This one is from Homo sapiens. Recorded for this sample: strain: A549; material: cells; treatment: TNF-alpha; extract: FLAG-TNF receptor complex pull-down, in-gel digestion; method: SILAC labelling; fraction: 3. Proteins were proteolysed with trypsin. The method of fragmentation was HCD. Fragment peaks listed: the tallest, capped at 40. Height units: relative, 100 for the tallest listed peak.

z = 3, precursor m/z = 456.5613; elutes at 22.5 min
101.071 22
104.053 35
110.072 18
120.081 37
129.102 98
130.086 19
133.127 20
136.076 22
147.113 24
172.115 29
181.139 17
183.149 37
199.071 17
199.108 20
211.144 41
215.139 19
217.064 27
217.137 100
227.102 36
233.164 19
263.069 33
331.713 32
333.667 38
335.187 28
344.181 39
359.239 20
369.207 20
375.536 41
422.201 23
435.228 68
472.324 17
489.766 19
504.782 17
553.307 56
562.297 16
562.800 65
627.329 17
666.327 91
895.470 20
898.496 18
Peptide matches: {"M[Oxidation]DPLTKPMQYK": 0.99}
Mods: oxidation on M1 | Calculated mass: 1366.6625 Da | Share of listed intensity explained: 43% | Bonds covered: 5 of 10 | Precursor neutral mass: 1366.662 Da
Fragment assignments: 101.071 imm(Q), 104.053 imm(M), 129.102 y1-H2O+, 130.086 y1-NH3+, 136.076 imm(Y), 147.113 y1+, 199.071 b2-CH4SO+, 263.069 b2+, 333.667 y5++, 369.207 y9+++, 435.228 prec-CH4SO+++, 504.782 y8++, 553.307 y9++, 666.327 y5+, 895.470 y7+